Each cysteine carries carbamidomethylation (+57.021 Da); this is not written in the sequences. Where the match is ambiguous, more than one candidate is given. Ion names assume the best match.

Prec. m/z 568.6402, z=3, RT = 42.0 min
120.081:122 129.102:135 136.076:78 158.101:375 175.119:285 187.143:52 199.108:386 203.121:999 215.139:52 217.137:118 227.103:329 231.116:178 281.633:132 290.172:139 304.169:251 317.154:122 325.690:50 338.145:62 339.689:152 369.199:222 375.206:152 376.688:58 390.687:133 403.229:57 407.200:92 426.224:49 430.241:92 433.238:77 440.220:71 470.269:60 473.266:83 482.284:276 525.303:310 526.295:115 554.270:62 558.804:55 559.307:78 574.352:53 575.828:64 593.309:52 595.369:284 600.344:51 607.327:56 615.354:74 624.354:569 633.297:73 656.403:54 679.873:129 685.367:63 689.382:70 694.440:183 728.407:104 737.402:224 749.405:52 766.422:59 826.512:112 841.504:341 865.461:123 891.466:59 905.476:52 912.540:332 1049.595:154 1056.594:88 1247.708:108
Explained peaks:
175.119,y1 +R
369.199,y3 +GH
482.284,y4 +L
595.369,y5 +L
694.440,y6 +V
841.504,y7 +F
912.540,y8 +A
1049.595,y9 +H
525.303,y9^2
575.828,y10^2 +T
1247.708,y11 +P
624.354,y11^2
737.402,y13^2 +PE
231.116,b2 +MV
554.270,b5 +PEP
615.354,y11-18^2
679.873,y12-18^2
203.121,a2
199.108,internal PT
227.103,internal PE
633.297,internal PEPTHA
120.081,immonium F
Plausible peptides:
#1 MVPEPTHAFVLLGHR: 0.99
Share of listed intensity explained: 59%
Bonds covered: 11 of 14
Protein match: Uncharacterized protein (FRAAL1240, Q0RRB9)
Protein positions: 34-48
Species: Frankia alni
Order not shown by the fragments: M1-V2, P3-E4, G13-H14

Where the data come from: Organism of origin: Frankia alni ACN14a. Conditions of this sample: strain: ACN14a. Digest: trypsin. Mass spectrometer: Q Exactive.